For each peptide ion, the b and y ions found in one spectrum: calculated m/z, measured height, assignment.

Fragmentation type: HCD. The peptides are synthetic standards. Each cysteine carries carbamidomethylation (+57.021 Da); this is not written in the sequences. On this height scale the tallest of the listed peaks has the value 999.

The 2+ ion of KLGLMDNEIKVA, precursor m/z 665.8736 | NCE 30
m/z:189.123 ab:204 ann:y2
m/z:242.186 ab:184 ann:b2
m/z:299.208 ab:41 ann:b3
m/z:317.218 ab:326 ann:y3
m/z:412.292 ab:61 ann:b4
m/z:430.302 ab:61 ann:y4
m/z:451.226 ab:61 ann:b8(2+)
m/z:543.332 ab:61 ann:b5
m/z:571.816 ab:61 ann:b10(2+)
m/z:621.350 ab:714 ann:b11(2+)
m/z:658.359 ab:102 ann:b6
m/z:673.388 ab:41 ann:y6
m/z:772.402 ab:82 ann:b7
m/z:901.445 ab:571 ann:b8
m/z:919.455 ab:61 ann:y8
m/z:1014.529 ab:999 ann:b9
m/z:1032.539 ab:41 ann:y9
m/z:1089.561 ab:163 ann:y10
m/z:1142.624 ab:184 ann:b10
m/z:1202.645 ab:82 ann:y11

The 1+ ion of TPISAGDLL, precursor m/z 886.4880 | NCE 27
m/z:199.108 ab:110 ann:b2
m/z:245.186 ab:40 ann:y2
m/z:312.192 ab:260 ann:b3
m/z:399.224 ab:400 ann:b4
m/z:417.234 ab:20 ann:y4
m/z:470.261 ab:320 ann:b5
m/z:488.271 ab:80 ann:y5
m/z:527.282 ab:150 ann:b6
m/z:575.304 ab:420 ann:y6
m/z:642.309 ab:999 ann:b7
m/z:688.388 ab:90 ann:y7
m/z:755.393 ab:899 ann:b8
m/z:785.440 ab:130 ann:y8

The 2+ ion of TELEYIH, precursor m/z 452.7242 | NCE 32
m/z:156.077 ab:999 ann:y1
m/z:231.098 ab:430 ann:b2
m/z:269.161 ab:300 ann:y2
m/z:344.182 ab:30 ann:b3
m/z:432.224 ab:190 ann:y3
m/z:561.267 ab:160 ann:y4
m/z:674.351 ab:250 ann:y5
m/z:803.393 ab:40 ann:y6

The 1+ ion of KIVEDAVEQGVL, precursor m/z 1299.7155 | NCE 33
m/z:242.186 ab:60 ann:b2
m/z:341.255 ab:170 ann:b3
m/z:470.297 ab:240 ann:b4
m/z:585.324 ab:490 ann:b5
m/z:656.361 ab:709 ann:b6
m/z:755.430 ab:999 ann:b7
m/z:884.472 ab:649 ann:b8
m/z:1012.531 ab:380 ann:b9
m/z:1069.552 ab:360 ann:b10
m/z:1168.621 ab:370 ann:b11

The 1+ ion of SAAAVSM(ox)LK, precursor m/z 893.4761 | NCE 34
m/z:147.113 ab:90 ann:y1
m/z:159.076 ab:40 ann:b2
m/z:230.114 ab:440 ann:b3
m/z:260.197 ab:170 ann:y2
m/z:301.151 ab:999 ann:b4
m/z:400.219 ab:430 ann:b5
m/z:407.232 ab:260 ann:y3
m/z:487.251 ab:220 ann:b6
m/z:494.264 ab:709 ann:y4
m/z:593.333 ab:170 ann:y5
m/z:634.286 ab:100 ann:b7
m/z:664.370 ab:100 ann:y6
m/z:735.407 ab:70 ann:y7
m/z:747.371 ab:40 ann:b8

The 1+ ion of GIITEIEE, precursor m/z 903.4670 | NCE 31
m/z:148.060 ab:79 ann:y1
m/z:171.113 ab:349 ann:b2
m/z:277.103 ab:301 ann:y2
m/z:284.197 ab:698 ann:b3
m/z:385.245 ab:634 ann:b4
m/z:390.187 ab:270 ann:y3
m/z:514.287 ab:999 ann:b5
m/z:627.371 ab:127 ann:b6

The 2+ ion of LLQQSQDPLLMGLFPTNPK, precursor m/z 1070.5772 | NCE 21
m/z:227.175 ab:30 ann:b2
m/z:244.166 ab:290 ann:y2
m/z:355.234 ab:110 ann:b3
m/z:358.208 ab:60 ann:y3
m/z:459.256 ab:20 ann:y4
m/z:483.293 ab:150 ann:b4
m/z:556.309 ab:999 ann:y5
m/z:570.325 ab:140 ann:b5
m/z:698.383 ab:160 ann:b6
m/z:703.377 ab:400 ann:y6
m/z:813.410 ab:509 ann:b7
m/z:816.461 ab:40 ann:y7
m/z:873.483 ab:500 ann:y8
m/z:893.464 ab:120 ann:y16(2+)
m/z:910.463 ab:20 ann:b8
m/z:957.493 ab:300 ann:y17(2+)
m/z:1004.523 ab:360 ann:y9
m/z:1014.035 ab:40 ann:y18(2+)
m/z:1023.547 ab:110 ann:b9
m/z:1117.607 ab:150 ann:y10
m/z:1136.631 ab:200 ann:b10
m/z:1230.692 ab:20 ann:y11
m/z:1267.672 ab:210 ann:b11
m/z:1324.693 ab:30 ann:b12
m/z:1327.744 ab:559 ann:y12
m/z:1437.777 ab:150 ann:b13
m/z:1442.771 ab:260 ann:y13
m/z:1570.830 ab:110 ann:y14
m/z:1584.845 ab:290 ann:b14
m/z:1657.862 ab:130 ann:y15
m/z:1782.946 ab:10 ann:b16
m/z:1785.920 ab:50 ann:y16
m/z:1896.989 ab:50 ann:b17

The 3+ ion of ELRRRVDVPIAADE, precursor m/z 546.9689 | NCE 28
m/z:148.060 ab:808 ann:y1
m/z:243.134 ab:29 ann:b2
m/z:263.087 ab:646 ann:y2
m/z:334.124 ab:118 ann:y3
m/z:405.162 ab:59 ann:y4
m/z:463.270 ab:309 ann:b7(2+)
m/z:512.804 ab:118 ann:b8(2+)
m/z:561.331 ab:29 ann:b9(2+)
m/z:615.298 ab:103 ann:y6
m/z:617.873 ab:397 ann:b10(2+)
m/z:653.391 ab:720 ann:b11(2+)
m/z:688.910 ab:999 ann:b12(2+)
m/z:714.367 ab:103 ann:y7
m/z:746.423 ab:735 ann:b13(2+)

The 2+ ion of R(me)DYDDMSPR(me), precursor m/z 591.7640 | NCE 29
m/z:189.135 ab:160 ann:y1
m/z:286.151 ab:100 ann:b2
m/z:286.187 ab:120 ann:y2
m/z:449.174 ab:20 ann:b7(2+)
m/z:504.260 ab:999 ann:y4
m/z:564.241 ab:480 ann:b4
m/z:619.287 ab:470 ann:y5
m/z:679.268 ab:989 ann:b5
m/z:734.314 ab:30 ann:y6
m/z:810.309 ab:80 ann:b6
m/z:897.341 ab:549 ann:b7
m/z:994.393 ab:30 ann:b8
m/z:1012.404 ab:250 ann:y8

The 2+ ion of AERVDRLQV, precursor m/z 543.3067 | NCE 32
m/z:364.196 ab:500 ann:b6(2+)
m/z:420.738 ab:250 ann:b7(2+)
m/z:443.267 ab:999 ann:y7(2+)
m/z:484.767 ab:500 ann:b8(2+)
m/z:515.330 ab:500 ann:y4
m/z:571.283 ab:500 ann:b5
m/z:630.357 ab:500 ann:y5
m/z:729.425 ab:500 ann:y6

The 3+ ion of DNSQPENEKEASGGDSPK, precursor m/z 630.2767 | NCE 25
m/z:230.077 ab:140 ann:b2
m/z:317.109 ab:60 ann:b3
m/z:331.198 ab:10 ann:y3
m/z:445.168 ab:60 ann:b4
m/z:560.267 ab:30 ann:y6
m/z:586.247 ab:10 ann:b10(2+)
m/z:609.784 ab:30 ann:y12(2+)
m/z:621.765 ab:20 ann:b11(2+)
m/z:647.299 ab:50 ann:y7
m/z:674.305 ab:10 ann:y13(2+)
m/z:718.337 ab:20 ann:y8
m/z:722.831 ab:999 ann:y14(2+)
m/z:786.860 ab:70 ann:y15(2+)
m/z:830.376 ab:260 ann:y16(2+)
m/z:847.379 ab:20 ann:y9

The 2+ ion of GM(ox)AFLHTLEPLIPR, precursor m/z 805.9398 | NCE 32
m/z:175.119 ab:120 ann:y1
m/z:205.064 ab:210 ann:b2
m/z:272.172 ab:440 ann:y2
m/z:276.101 ab:340 ann:b3
m/z:385.256 ab:80 ann:y3
m/z:423.170 ab:120 ann:b4
m/z:536.254 ab:60 ann:b5
m/z:538.317 ab:380 ann:y9(2+)
m/z:557.273 ab:30 ann:b10(2+)
m/z:594.859 ab:90 ann:y10(2+)
m/z:595.393 ab:889 ann:y5
m/z:668.393 ab:80 ann:y11(2+)
m/z:673.313 ab:120 ann:b6
m/z:703.911 ab:120 ann:y12(2+)
m/z:724.435 ab:290 ann:y6
m/z:837.519 ab:509 ann:y7
m/z:887.444 ab:30 ann:b8
m/z:938.567 ab:969 ann:y8
m/z:1016.487 ab:120 ann:b9
m/z:1075.626 ab:999 ann:y9
m/z:1188.710 ab:340 ann:y10
m/z:1226.624 ab:30 ann:b11
m/z:1335.778 ab:80 ann:y11
m/z:1339.708 ab:30 ann:b12
m/z:1406.815 ab:40 ann:y12